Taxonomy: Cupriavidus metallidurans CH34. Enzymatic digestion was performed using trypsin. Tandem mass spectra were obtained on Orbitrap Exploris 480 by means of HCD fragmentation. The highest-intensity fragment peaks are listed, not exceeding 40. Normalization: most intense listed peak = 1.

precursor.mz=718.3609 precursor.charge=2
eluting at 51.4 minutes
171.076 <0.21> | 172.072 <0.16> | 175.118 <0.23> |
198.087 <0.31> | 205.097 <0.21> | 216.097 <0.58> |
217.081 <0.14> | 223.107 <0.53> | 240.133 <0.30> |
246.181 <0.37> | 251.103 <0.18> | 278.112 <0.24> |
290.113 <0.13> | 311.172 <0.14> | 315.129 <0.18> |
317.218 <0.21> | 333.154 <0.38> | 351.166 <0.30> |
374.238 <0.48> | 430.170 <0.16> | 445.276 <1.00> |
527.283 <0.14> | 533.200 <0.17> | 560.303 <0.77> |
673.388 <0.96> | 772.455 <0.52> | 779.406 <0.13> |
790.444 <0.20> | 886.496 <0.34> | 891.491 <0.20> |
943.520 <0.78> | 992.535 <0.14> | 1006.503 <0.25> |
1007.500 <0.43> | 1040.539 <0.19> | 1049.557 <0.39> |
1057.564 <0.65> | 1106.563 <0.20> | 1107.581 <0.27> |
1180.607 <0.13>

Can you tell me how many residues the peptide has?
Residue count: 15.

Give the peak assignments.
246.181 (y2) | 317.218 (y3) | 374.238 (y4) | 445.276 (y5) | 560.303 (y6) | 673.388 (y7) | 772.455 (y8) | 886.496 (y9) | 943.520 (y10) | 1057.564 (y11) | 216.097 (b3) | 1040.539 (y11-NH3) | 198.087 (b3-H2O) | 533.200 (b6-NH3) | 172.072 (NG internal) | 223.107 (SY-CO internal) | 251.103 (SY internal) | 278.112 (YN internal) | 315.129 (DAGA internal)

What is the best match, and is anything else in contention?
AGSYNGNVLDAGAVK [firm]